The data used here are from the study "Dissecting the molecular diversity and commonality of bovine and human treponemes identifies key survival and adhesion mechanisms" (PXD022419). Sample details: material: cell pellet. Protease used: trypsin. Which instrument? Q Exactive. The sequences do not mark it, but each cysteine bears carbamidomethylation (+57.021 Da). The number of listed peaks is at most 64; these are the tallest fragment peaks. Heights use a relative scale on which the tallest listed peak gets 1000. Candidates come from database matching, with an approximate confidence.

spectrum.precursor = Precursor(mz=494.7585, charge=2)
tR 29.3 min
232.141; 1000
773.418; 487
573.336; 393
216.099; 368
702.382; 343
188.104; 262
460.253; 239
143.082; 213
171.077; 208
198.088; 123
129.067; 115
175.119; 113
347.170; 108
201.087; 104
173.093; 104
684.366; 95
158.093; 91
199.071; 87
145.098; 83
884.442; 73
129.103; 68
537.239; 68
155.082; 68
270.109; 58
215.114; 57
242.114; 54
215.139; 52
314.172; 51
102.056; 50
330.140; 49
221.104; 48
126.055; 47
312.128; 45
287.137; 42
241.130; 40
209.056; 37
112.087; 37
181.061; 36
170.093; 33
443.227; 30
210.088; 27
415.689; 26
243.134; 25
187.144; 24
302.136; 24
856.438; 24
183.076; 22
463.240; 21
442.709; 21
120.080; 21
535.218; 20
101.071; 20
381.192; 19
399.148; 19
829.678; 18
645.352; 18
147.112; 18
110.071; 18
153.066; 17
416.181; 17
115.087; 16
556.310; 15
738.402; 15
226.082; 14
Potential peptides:
  NTAEIIDGR (99%)
PTMs: none | Monoisotopic mass: 987.4985 Da | Mass error: +4.0 ppm | Cleavages seen: 7 of 8 | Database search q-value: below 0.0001 | Measured neutral mass: 987.502 Da | Residues whose order the peaks leave open: N1-T2
What each peak is: 175.119: y1 | 232.141: y2 | 347.170: y3 | 460.253: y4 | 573.336: y5 | 702.382: y6 | 773.418: y7 | 216.099: b2 | 287.137: b3 | 416.181: b4 | 158.093: y1-NH3 | 215.114: y2-NH3 | 330.140: y3-NH3 | 443.227: y4-NH3 | 556.310: y5-NH3 | 684.366: y6-H2O | 198.088: b2-H2O | 199.071: b2-NH3 | 270.109: b3-NH3 | 399.148: b4-NH3 | 188.104: a2 | 145.098: internal TA-CO | 155.082: internal TA-H2O | 173.093: internal TA | 183.076: internal AE-H2O | 201.087: internal AE | 215.139: internal EI-CO | 243.134: internal EI | 302.136: internal TAE | 314.172: internal AEI | 102.056: immonium E | 112.087: immonium R-NH3